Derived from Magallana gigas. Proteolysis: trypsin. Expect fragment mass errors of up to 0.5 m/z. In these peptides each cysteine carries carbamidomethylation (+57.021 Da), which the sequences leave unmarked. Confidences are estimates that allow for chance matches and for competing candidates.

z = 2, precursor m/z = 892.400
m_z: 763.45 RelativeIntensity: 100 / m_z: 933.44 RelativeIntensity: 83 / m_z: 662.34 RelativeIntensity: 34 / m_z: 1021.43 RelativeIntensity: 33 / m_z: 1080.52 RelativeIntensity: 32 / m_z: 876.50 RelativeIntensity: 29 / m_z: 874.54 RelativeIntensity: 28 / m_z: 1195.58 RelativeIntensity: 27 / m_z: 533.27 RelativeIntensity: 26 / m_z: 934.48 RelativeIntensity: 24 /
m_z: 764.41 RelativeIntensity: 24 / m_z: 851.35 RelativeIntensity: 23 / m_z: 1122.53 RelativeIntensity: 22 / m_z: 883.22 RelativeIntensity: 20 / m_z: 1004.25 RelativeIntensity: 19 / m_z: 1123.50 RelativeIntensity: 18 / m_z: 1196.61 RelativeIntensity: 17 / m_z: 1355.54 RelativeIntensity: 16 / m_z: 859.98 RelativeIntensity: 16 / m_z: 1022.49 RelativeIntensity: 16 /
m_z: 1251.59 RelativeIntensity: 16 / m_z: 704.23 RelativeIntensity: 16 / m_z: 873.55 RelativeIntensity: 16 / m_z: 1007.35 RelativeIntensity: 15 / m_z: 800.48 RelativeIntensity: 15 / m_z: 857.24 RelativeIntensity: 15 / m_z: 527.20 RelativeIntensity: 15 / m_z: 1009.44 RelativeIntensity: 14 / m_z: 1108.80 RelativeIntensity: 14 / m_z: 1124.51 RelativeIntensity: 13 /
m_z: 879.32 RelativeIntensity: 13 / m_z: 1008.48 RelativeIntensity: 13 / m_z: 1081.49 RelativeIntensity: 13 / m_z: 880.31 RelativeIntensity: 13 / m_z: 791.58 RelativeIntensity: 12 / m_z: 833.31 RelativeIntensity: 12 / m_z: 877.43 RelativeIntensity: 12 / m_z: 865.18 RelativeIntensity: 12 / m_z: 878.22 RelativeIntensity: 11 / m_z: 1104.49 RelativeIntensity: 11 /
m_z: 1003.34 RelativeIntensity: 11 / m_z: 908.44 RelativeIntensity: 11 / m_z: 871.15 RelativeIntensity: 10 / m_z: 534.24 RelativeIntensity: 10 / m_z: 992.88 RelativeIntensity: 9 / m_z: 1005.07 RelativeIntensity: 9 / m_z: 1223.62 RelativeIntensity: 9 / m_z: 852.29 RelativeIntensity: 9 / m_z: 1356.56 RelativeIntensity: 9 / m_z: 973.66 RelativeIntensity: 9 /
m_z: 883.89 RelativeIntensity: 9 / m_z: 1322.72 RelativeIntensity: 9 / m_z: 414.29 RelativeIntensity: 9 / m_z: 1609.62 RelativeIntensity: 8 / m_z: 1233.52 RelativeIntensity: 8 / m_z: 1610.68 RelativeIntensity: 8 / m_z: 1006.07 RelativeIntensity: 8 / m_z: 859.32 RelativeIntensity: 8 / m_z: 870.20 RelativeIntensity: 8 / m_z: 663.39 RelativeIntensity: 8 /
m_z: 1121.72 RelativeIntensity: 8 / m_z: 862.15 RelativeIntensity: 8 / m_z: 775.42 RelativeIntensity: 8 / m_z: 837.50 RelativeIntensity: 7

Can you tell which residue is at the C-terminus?
R = arginine.

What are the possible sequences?
ALDECDFGLTECVVR
P(correct): 99%
Competing matches: none

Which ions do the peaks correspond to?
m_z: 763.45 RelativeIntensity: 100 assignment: y6 / m_z: 933.44 RelativeIntensity: 83 assignment: y8 / m_z: 662.34 RelativeIntensity: 34 assignment: y5 / m_z: 1021.43 RelativeIntensity: 33 assignment: b9 / m_z: 1080.52 RelativeIntensity: 32 assignment: y9 / m_z: 876.50 RelativeIntensity: 29 assignment: y7 / m_z: 874.54 RelativeIntensity: 28 assignment: n/a / m_z: 1195.58 RelativeIntensity: 27 assignment: y10 / m_z: 533.27 RelativeIntensity: 26 assignment: y4 / m_z: 934.48 RelativeIntensity: 24 assignment: y8 iso1 /
m_z: 764.41 RelativeIntensity: 24 assignment: y6 iso1 / m_z: 851.35 RelativeIntensity: 23 assignment: b7 / m_z: 1122.53 RelativeIntensity: 22 assignment: b10 / m_z: 883.22 RelativeIntensity: 20 assignment: n/a / m_z: 1004.25 RelativeIntensity: 19 assignment: n/a / m_z: 1123.50 RelativeIntensity: 18 assignment: b10 iso1 / m_z: 1196.61 RelativeIntensity: 17 assignment: y10 iso1 / m_z: 1355.54 RelativeIntensity: 16 assignment: y11 / m_z: 859.98 RelativeIntensity: 16 assignment: n/a / m_z: 1022.49 RelativeIntensity: 16 assignment: b9 iso1 /
m_z: 1251.59 RelativeIntensity: 16 assignment: b11 / m_z: 704.23 RelativeIntensity: 16 assignment: b6 / m_z: 873.55 RelativeIntensity: 16 assignment: n/a / m_z: 1007.35 RelativeIntensity: 15 assignment: n/a / m_z: 800.48 RelativeIntensity: 15 assignment: y13++ / m_z: 857.24 RelativeIntensity: 15 assignment: n/a / m_z: 527.20 RelativeIntensity: 15 assignment: n/a / m_z: 1009.44 RelativeIntensity: 14 assignment: n/a / m_z: 1108.80 RelativeIntensity: 14 assignment: n/a / m_z: 1124.51 RelativeIntensity: 13 assignment: n/a /
m_z: 879.32 RelativeIntensity: 13 assignment: n/a / m_z: 1008.48 RelativeIntensity: 13 assignment: n/a / m_z: 1081.49 RelativeIntensity: 13 assignment: y9 iso1 / m_z: 880.31 RelativeIntensity: 13 assignment: n/a / m_z: 791.58 RelativeIntensity: 12 assignment: n/a / m_z: 833.31 RelativeIntensity: 12 assignment: b7-H2O / m_z: 877.43 RelativeIntensity: 12 assignment: y7 iso1 / m_z: 865.18 RelativeIntensity: 12 assignment: n/a / m_z: 878.22 RelativeIntensity: 11 assignment: n/a / m_z: 1104.49 RelativeIntensity: 11 assignment: b10-H2O /
m_z: 1003.34 RelativeIntensity: 11 assignment: b9-H2O / m_z: 908.44 RelativeIntensity: 11 assignment: b8 / m_z: 871.15 RelativeIntensity: 10 assignment: n/a / m_z: 534.24 RelativeIntensity: 10 assignment: y4 iso1 / m_z: 992.88 RelativeIntensity: 9 assignment: n/a / m_z: 1005.07 RelativeIntensity: 9 assignment: n/a / m_z: 1223.62 RelativeIntensity: 9 assignment: n/a / m_z: 852.29 RelativeIntensity: 9 assignment: b7 iso1 / m_z: 1356.56 RelativeIntensity: 9 assignment: y11 iso1 / m_z: 973.66 RelativeIntensity: 9 assignment: n/a /
m_z: 883.89 RelativeIntensity: 9 assignment: n/a / m_z: 1322.72 RelativeIntensity: 9 assignment: n/a / m_z: 414.29 RelativeIntensity: 9 assignment: n/a / m_z: 1609.62 RelativeIntensity: 8 assignment: b14 / m_z: 1233.52 RelativeIntensity: 8 assignment: b11-H2O / m_z: 1610.68 RelativeIntensity: 8 assignment: b14 iso1 / m_z: 1006.07 RelativeIntensity: 8 assignment: n/a / m_z: 859.32 RelativeIntensity: 8 assignment: n/a / m_z: 870.20 RelativeIntensity: 8 assignment: n/a / m_z: 663.39 RelativeIntensity: 8 assignment: y5 iso1 /
m_z: 1121.72 RelativeIntensity: 8 assignment: n/a / m_z: 862.15 RelativeIntensity: 8 assignment: n/a / m_z: 775.42 RelativeIntensity: 8 assignment: n/a / m_z: 837.50 RelativeIntensity: 7 assignment: n/a

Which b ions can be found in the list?
b6, b7, b8, b9, b10, b11 and b14.

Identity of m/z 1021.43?
The ion b9 gives the peak at m/z 1021.43; it corresponds to the first 9 residues (ALDECDFGL), charge 1+.